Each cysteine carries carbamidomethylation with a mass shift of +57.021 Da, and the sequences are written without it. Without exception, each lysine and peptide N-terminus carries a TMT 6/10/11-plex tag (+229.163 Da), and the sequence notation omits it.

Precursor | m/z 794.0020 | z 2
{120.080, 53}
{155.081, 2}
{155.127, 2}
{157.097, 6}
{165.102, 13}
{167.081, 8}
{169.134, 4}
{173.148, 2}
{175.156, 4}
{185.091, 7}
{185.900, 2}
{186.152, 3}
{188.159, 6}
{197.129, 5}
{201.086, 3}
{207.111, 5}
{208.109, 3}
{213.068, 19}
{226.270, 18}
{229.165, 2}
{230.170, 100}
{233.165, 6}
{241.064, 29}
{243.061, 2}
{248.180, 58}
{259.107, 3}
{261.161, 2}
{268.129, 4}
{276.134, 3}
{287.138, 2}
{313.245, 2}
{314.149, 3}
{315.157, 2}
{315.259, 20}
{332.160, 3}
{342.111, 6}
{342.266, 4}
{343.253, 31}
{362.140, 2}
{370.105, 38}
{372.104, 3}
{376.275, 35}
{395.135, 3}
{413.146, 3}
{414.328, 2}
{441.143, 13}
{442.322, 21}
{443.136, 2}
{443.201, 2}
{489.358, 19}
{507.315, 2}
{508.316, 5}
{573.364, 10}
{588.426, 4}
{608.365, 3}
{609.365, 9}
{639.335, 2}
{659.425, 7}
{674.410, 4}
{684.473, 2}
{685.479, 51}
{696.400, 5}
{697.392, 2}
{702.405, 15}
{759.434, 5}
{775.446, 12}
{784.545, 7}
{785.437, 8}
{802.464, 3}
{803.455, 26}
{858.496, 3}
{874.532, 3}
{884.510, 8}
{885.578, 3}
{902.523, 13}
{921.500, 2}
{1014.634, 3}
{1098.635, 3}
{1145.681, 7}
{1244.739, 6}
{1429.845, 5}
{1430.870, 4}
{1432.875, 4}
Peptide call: IVMETVPVLK
Probability: 99%
PTMs: only the fixed ones
Elemental formula: C68[13C]8H133N13[15N]2O18S
Monoisotopic mass: 1585.9883 Da
Mass error: +0.7 ppm
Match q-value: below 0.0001
Protein: NF-kappa-B essential modulator (IKBKG, Q9Y6K9)
Position in protein: 293-302
Organism: Homo sapiens
Order taken from the database: none
Fragment matches: 230.170 -> cleaved tag, 685.479 -> y4, 376.275 -> y1, 343.253 -> b1, 803.455 -> b5, 442.322 -> b2, 315.259 -> a1, 489.358 -> y2, 702.405 -> b4, 902.523 -> b6, 573.364 -> b3, 884.510 -> b6-18, 785.437 -> b5-18, 784.545 -> y5, 1145.681 -> y8, 1244.739 -> y9, 674.410 -> a4, 588.426 -> y3, 1014.634 -> y7, 1098.635 -> b8, 362.140 -> internal-MET, 414.328 -> a2

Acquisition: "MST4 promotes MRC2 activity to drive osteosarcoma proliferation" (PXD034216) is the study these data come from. The sample comes from Homo sapiens. The sample: strain: SaOS-2; material: osteosarcoma cells; tmt mix: MST4 overexpression and empty vector control, three replicates each. Proteolytic enzyme: trypsin. Fragmentation was carried out by HCD, with Orbitrap Fusion as the instrument.